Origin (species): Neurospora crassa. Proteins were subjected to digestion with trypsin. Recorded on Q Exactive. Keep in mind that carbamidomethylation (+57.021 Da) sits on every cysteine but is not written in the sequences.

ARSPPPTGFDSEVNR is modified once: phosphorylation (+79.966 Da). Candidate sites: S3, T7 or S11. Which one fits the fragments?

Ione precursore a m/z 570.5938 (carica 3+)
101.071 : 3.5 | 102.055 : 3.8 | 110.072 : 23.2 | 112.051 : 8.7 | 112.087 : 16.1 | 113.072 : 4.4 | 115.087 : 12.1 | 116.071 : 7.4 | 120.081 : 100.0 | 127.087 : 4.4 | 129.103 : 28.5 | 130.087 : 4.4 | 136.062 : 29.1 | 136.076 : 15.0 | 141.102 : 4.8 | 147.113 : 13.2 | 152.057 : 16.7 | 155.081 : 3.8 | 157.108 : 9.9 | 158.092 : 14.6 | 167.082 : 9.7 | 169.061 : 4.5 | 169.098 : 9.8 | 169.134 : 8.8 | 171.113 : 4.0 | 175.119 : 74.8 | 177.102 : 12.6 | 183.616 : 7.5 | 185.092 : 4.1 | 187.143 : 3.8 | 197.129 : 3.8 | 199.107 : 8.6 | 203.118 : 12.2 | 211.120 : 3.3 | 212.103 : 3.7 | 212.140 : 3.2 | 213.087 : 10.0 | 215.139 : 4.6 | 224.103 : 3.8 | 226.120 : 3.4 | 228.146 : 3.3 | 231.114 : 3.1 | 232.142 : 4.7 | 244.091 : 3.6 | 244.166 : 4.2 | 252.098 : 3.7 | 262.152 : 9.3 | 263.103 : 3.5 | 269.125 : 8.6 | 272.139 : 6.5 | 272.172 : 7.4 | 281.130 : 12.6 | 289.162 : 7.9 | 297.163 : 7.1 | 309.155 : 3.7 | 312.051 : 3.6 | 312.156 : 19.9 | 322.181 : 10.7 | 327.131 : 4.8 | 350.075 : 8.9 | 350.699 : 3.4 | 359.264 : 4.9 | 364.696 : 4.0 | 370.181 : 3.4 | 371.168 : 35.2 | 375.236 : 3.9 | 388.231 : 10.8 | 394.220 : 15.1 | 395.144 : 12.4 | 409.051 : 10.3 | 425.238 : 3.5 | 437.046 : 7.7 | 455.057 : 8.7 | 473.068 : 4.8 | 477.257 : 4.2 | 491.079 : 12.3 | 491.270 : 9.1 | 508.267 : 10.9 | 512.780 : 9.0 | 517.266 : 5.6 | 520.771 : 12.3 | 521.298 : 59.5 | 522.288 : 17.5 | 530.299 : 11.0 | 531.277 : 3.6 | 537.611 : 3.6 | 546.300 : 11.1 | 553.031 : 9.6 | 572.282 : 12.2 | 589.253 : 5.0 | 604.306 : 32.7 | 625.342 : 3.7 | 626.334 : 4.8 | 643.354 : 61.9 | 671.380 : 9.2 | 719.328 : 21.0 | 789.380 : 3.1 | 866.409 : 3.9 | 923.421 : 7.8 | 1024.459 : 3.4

Localization to S3 is in line with b3 at 395.144, b5 at 589.253 and y9 at 1024.459; localization to T7 is not. S3 accounts for b3 at 395.144, y5 at 604.306 and y8 at 923.421, which S11 cannot do. Answer: S3 (ARS[Phospho]PPPTGFDSEVNR).

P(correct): 0.99
Labelled peaks: 102.06: immonium E, 112.09: immonium R-NH3, 120.08: immonium F, 157.11: y1-H2O, 158.09: y1-NH3, 175.12: y1, 211.12: b2-NH3, 228.15: b2, 272.14: y2-NH3, 289.16: y2, 297.16: b3-H3PO4, 388.23: y3, 394.22: b4-H3PO4, 395.14: b3, 491.27: b5-H3PO4, 589.25: b5, 604.31: y5, 719.33: y6, 866.41: y7, 923.42: y8, 1024.46: y9